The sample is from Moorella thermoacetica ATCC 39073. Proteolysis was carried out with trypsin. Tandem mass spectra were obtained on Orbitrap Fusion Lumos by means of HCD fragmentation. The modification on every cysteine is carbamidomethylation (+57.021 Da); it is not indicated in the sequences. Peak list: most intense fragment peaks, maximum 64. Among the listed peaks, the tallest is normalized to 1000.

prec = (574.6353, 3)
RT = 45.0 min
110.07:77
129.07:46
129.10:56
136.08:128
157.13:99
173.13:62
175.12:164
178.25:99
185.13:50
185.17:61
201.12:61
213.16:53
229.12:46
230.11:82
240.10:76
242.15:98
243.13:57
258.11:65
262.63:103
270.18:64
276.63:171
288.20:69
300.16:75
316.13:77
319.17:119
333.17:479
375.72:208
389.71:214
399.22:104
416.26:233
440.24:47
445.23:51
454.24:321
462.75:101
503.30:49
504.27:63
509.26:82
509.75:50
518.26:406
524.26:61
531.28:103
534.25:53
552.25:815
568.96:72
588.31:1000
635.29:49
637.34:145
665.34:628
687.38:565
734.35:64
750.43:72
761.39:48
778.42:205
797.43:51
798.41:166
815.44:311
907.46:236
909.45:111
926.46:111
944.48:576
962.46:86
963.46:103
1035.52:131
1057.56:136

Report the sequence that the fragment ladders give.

With a charge of 3+, the precursor at m/z 574.6353 amounts to 1720.884 Da as a neutral molecule.

y series (read from the C-terminus; start 19.018, water plus a proton):
y1 175.12: +156.10 = R
y2 288.20: +113.08 = L/I
y3 416.26: +128.06 = Q
y4 531.28: +115.02 = D
y5 588.31: +57.03 = G
y6 687.38: +99.07 = V
y7 815.44: +128.06 = Q
y8 944.48: +129.04 = E
y9 1057.56: +113.08 = L/I
From: last y ion; to: whole peptide (MH+); difference: 664.33 = a gap that this step does not resolve

The b series goes from the N-terminus, and its starting value is a proton (1.007):
b(n) 552.25: +551.24 = a gap that this step does not resolve
b(n) 665.34: +113.09 = L/I
b(n) 778.42: +113.08 = L/I
b(n) 907.46: +129.04 = E
b(n) 1035.52: +128.06 = Q

Putting the steps together: <gap 551.24>LLEQVGDQLR. This is not a full sequence. L = Leu or Ile.

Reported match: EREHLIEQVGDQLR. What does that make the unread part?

551.24 Da is EREH, whose residues add up to 551.245.
Its calculated mass is 1720.886 Da, and the precursor gives 1720.884.

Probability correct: 99%
Fragment annotation: {"y5": 588.31, "b4": 552.25, "b5": 665.34, "y8": 944.48, "y6": 687.38, "b5(2+)": 333.17, "b8(2+)": 518.26, "b7(2+)": 454.24, "y7": 815.44, "b7": 907.46, "y3": 416.26, "b6(2+)": 389.71, "b6": 778.42, "b4(2+)": 276.63, "y7-NH3": 798.41, "y1": 175.12, "a5": 637.34, "y9": 1057.56, "b8": 1035.52, "y8-H2O": 926.46, "y7-H2O(2+)": 399.22, "y4": 531.28, "int QL": 242.15, "b8-H2O(2+)": 509.26, "int EQ-CO": 230.11, "imm H": 110.07, "int EQ-H2O": 240.10, "a6": 750.43, "precursor-NH3(3+)": 568.96, "y2": 288.20, "int EQ": 258.11, "a4": 524.26, "int IE": 243.13, "b4-H2O": 534.25, "y7-H2O": 797.43, "b7-H2O(2+)": 445.23, "b8-NH3(2+)": 509.75, "b6-NH3": 761.39}